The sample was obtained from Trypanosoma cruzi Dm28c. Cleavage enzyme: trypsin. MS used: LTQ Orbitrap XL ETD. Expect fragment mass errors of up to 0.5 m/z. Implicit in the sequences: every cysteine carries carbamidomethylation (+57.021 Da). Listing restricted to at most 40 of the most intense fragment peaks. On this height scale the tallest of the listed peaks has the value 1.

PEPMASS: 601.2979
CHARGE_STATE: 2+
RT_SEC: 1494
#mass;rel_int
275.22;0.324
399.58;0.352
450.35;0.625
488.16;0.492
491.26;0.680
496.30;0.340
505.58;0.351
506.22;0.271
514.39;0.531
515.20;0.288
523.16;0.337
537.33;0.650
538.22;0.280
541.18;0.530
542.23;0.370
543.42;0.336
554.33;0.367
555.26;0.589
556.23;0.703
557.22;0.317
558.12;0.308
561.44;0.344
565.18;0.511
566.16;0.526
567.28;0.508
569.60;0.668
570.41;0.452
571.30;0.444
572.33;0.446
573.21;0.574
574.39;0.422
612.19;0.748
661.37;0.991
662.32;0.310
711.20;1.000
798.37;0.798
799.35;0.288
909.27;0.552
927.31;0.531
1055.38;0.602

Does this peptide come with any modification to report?
Yes (acetylation on the N-terminus).

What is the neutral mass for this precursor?
The expression (m/z − 1.00728) × 2 evaluates to 1200.581 Da.

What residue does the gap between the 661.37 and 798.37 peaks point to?
The gap comes to 137.00. The residue that fits is histidine (H), residue mass 137.06.

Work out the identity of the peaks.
{"275.22": "y2", "399.58": "y7(2+) or b7(2+)", "450.35": "y8(2+)", "491.26": "y4", "506.22": "y9-H2O(2+) or y9-NH3(2+)", "523.16": "b4-H2O", "541.18": "b4", "612.19": "b5", "661.37": "y6", "662.32": "y6 M+1", "711.20": "b6", "798.37": "y7", "799.35": "y7 M+1", "927.31": "b8", "1055.38": "b9"}

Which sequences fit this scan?
[Acetyl]-METHAVSEKK, confident

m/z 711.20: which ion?
The ion observed at m/z 711.20 is b6. It represents the first 6 residues (METHAV), charge 1+.

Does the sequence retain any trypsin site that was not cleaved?
Missed after K9; count 1.

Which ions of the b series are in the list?
b4, b5, b6, b8 and b9.